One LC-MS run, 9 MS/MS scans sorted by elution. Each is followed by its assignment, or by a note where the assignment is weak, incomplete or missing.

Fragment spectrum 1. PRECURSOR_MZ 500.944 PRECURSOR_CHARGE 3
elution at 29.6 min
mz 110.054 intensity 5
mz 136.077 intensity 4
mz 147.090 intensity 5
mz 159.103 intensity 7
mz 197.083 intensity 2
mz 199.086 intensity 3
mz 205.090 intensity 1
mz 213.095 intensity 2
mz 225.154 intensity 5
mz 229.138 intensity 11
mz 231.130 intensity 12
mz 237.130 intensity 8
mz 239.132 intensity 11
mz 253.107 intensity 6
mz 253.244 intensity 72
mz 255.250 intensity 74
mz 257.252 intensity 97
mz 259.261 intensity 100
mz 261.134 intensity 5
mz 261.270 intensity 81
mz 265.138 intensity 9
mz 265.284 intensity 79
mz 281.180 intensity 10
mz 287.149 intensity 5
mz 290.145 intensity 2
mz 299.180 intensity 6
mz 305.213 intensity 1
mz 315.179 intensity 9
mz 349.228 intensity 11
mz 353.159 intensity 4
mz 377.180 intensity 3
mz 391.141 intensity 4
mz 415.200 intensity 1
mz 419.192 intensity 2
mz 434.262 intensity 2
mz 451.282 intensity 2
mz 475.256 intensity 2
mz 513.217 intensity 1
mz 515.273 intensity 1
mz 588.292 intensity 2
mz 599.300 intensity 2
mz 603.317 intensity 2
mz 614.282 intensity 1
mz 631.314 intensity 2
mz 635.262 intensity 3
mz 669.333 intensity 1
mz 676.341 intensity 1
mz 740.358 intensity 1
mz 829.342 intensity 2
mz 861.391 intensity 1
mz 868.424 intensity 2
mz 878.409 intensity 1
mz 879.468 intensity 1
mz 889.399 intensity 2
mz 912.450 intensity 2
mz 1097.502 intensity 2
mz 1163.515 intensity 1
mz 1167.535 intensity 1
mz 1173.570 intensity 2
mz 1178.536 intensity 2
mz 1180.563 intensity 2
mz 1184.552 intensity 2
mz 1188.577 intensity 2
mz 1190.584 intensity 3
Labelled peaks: [(635.262, "y5"), (434.262, "b1"), (290.145, "y2"), (419.192, "y3"), (305.213, "intact tag")]
Plausible peptides:
#1 (tmtpro)-EK(tmtpro)SEEDR (0.90)
Theoretical neutral mass: 1499.8077 Da
Protein: ATPase inhibitor, mitochondrial (Atp5if1, G3H1Z3)
Order not shown by the fragments: S3-E4, D6-R7

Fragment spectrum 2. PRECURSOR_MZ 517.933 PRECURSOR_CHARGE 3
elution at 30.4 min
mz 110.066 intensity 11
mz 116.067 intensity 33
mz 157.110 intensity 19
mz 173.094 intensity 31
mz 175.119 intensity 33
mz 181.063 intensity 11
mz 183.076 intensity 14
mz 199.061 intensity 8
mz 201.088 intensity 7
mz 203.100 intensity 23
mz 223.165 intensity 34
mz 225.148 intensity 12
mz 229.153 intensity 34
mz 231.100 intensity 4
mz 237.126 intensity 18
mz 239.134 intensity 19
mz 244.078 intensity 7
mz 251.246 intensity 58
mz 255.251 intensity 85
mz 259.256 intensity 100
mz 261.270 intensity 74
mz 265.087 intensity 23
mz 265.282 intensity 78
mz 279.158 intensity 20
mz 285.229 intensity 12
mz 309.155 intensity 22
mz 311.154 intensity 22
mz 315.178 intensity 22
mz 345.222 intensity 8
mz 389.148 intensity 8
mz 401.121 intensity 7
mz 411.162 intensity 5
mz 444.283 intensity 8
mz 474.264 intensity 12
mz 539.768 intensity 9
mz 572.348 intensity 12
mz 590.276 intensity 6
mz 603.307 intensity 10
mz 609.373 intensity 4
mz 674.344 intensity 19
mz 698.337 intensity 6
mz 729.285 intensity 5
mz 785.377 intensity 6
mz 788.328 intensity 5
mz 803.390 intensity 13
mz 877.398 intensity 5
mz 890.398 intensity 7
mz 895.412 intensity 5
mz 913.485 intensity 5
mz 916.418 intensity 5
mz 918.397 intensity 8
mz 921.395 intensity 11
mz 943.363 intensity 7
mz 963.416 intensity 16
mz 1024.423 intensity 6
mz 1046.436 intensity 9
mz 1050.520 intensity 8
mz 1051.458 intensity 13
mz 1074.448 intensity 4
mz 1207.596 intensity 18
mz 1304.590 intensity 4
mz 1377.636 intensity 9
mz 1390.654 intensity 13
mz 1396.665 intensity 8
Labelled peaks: [(175.119, "y1"), (674.344, "y6"), (963.416, "y8"), (803.390, "y7"), (474.264, "y4"), (572.348, "b2-NH3"), (603.307, "y5"), (539.768, "b6^2"), (345.222, "y3"), (785.377, "y7-H2O"), (1074.448, "y9-NH3")]
Plausible peptides:
#1 (tmtpro)-RQC(cam)EAEEAVR (0.90)
Theoretical neutral mass: 1550.7796 Da
Order not shown by the fragments: R1-Q2, A8-V9

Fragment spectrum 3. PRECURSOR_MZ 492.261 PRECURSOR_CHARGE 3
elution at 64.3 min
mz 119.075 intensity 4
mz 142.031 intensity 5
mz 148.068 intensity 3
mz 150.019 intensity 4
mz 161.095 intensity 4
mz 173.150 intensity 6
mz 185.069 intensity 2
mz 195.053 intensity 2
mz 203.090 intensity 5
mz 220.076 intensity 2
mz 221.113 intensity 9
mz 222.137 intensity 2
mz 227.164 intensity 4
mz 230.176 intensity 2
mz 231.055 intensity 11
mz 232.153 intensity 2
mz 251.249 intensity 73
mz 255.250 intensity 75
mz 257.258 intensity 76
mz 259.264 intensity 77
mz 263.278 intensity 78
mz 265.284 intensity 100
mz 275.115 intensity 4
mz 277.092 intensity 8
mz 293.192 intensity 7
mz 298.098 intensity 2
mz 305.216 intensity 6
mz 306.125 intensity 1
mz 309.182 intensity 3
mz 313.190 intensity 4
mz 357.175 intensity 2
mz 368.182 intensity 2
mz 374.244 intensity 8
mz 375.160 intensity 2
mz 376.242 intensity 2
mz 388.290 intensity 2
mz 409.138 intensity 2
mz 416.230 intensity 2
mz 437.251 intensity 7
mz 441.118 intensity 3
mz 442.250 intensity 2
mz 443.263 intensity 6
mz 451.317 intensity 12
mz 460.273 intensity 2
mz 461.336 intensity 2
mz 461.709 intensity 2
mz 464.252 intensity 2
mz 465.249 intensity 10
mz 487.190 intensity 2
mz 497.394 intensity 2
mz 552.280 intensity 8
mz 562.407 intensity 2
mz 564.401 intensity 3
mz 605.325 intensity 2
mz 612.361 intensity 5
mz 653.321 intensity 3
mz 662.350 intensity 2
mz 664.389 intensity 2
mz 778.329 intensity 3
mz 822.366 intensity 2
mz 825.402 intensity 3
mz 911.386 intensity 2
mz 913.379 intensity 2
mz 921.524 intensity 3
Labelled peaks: [(451.317, "y1"), (465.249, "b1"), (552.280, "b2"), (437.251, "a1"), (305.216, "intact tag"), (653.321, "a3"), (564.401, "y2"), (778.329, "b4-H2O"), (911.386, "b5")]
Plausible peptides:
#1 (tmtpro)-C(cam)SEDDLK(tmtpro) (0.90)
Theoretical neutral mass: 1473.7630 Da
Order not shown by the fragments: E3-D5

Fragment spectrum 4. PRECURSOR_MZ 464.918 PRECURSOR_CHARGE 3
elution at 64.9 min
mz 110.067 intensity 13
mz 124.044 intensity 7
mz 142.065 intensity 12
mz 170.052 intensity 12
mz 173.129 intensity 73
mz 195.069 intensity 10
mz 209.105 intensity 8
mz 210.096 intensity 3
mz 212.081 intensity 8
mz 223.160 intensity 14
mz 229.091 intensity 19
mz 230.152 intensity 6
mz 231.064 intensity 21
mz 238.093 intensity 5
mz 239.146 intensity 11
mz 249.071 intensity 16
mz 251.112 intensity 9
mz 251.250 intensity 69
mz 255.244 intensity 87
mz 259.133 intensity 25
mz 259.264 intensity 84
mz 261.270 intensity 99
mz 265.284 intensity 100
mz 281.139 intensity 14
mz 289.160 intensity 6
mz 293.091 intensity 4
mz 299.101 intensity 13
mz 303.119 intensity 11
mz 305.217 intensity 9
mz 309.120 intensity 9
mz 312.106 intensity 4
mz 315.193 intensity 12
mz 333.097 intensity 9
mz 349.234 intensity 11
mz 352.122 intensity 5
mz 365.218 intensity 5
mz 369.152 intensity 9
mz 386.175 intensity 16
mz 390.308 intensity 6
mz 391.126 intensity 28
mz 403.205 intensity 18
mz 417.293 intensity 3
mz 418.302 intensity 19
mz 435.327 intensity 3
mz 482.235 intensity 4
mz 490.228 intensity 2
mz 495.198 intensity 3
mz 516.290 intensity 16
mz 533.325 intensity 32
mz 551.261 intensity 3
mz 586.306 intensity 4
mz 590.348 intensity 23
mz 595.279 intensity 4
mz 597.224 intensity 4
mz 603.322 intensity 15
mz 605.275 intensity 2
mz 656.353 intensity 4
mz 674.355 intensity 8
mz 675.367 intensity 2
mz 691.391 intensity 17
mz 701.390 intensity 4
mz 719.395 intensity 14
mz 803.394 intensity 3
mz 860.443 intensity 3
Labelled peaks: [(533.325, "b2"), (590.348, "b3"), (418.302, "b1"), (403.205, "y3"), (691.391, "a4"), (516.290, "y4"), (386.175, "y3-NH3"), (603.322, "y5"), (719.395, "b4"), (305.217, "intact tag"), (674.355, "y6"), (289.160, "y2"), (390.308, "a1"), (656.353, "y6-H2O"), (586.306, "y5-NH3"), (701.390, "b4-H2O"), (803.394, "y7")]
Plausible peptides:
#1 (tmtpro)-LDGEASINNR (0.99)
Theoretical neutral mass: 1391.7329 Da
Protein: Activator of 90 kDa heat shock protein ATPase homolog 1 (Ahsa1, G3H638)
Order not shown by the fragments: N9-R10

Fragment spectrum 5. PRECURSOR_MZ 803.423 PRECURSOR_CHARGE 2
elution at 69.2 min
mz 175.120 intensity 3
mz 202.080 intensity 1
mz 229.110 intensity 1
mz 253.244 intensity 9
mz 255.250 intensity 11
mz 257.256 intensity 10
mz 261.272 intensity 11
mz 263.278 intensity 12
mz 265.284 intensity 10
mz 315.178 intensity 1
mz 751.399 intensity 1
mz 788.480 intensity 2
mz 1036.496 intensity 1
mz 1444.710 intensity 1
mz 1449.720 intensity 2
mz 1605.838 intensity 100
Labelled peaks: [(1605.838, "precursor"), (175.120, "y1"), (788.480, "b5")]
Plausible peptides:
#1 (tmtpro)-EAALVQQEEER (0.60)

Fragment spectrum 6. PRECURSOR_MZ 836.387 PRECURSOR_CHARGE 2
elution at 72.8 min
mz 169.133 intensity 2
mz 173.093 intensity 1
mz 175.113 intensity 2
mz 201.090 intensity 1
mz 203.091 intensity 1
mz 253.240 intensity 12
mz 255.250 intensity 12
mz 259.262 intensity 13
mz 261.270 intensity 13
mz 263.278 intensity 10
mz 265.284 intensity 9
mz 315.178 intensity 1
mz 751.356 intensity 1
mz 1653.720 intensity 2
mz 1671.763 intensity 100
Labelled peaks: [(1671.763, "precursor"), (751.356, "b4")]
Plausible peptides:
#1 (tmtpro)-DMAEAQEEAMSR (0.60)

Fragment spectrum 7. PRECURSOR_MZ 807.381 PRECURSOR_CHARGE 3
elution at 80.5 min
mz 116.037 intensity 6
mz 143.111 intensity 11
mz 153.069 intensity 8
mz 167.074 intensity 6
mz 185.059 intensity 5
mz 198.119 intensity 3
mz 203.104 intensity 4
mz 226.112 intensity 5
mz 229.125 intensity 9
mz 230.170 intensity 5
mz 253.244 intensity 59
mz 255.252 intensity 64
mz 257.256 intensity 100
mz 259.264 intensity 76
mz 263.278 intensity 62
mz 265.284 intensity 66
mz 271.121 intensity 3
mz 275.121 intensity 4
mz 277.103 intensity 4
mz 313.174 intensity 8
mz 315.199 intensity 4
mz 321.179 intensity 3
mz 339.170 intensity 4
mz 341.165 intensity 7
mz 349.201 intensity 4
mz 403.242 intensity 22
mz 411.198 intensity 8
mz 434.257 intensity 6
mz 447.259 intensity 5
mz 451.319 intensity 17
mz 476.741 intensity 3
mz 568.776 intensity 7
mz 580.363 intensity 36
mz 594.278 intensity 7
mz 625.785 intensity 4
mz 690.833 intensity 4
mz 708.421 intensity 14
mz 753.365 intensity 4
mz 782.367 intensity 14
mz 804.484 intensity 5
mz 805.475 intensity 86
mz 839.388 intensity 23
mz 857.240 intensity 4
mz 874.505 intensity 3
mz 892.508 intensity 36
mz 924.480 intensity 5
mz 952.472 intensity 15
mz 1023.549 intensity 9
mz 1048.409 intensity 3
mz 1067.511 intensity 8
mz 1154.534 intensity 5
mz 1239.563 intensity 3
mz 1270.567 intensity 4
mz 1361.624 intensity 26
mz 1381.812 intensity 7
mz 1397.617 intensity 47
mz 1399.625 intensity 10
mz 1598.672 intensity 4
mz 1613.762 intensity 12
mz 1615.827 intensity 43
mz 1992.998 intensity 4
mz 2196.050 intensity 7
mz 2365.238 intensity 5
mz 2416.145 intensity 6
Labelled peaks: [(805.475, "y4"), (1397.617, "b10"), (580.363, "y2"), (892.508, "y5"), (839.388, "b5"), (403.242, "y4^2"), (451.319, "y1"), (952.472, "b6"), (708.421, "y3"), (782.367, "b4"), (1023.549, "y6"), (434.257, "b1"), (1154.534, "b8"), (924.480, "a6"), (1598.672, "b12-NH3")]
Plausible peptides:
#1 (tmtpro)-EC(cam)STGLDSNEMSPQEK(tmtpro) (0.90)
Theoretical neutral mass: 2419.1492 Da
Order not shown by the fragments: C2-T4, D7-S8, N9-E10

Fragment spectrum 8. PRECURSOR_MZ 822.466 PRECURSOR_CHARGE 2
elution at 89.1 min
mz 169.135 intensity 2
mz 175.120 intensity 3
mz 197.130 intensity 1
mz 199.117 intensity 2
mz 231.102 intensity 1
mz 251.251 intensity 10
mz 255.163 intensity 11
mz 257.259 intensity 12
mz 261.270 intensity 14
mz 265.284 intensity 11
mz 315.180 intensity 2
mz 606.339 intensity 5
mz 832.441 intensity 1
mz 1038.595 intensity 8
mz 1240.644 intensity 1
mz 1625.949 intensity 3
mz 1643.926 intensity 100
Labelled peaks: [(1643.926, "precursor"), (1038.595, "y10"), (606.339, "b3"), (175.120, "y1"), (1240.644, "y12"), (832.441, "b5")]
Plausible peptides:
#1 (tmtpro)-VSDPEVVATPVAR (0.90)
Theoretical neutral mass: 1642.9215 Da
Order not shown by the fragments: S2-D3, P4-E5, V6-A12

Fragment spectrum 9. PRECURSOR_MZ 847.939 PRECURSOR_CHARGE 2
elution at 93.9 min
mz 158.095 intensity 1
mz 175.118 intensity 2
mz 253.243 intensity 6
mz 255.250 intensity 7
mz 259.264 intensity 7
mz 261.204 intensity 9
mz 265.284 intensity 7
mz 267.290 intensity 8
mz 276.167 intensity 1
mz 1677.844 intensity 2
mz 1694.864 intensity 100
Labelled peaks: [(1694.864, "precursor"), (175.118, "y1"), (276.167, "y2"), (158.095, "y1-NH3")]
Plausible peptides:
#1 (tmtpro)-VDIVENQAMDTR (0.60)

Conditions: The sample comes from Cricetulus griseus. Experimental condition: run type: fraction series; strain: CHO-K1 GS; material: cells; extract: tryptic peptides, high pH reversed-phase fraction; fraction: fraction 1. Protease used: trypsin. Mass spectrometer: timsTOF Pro.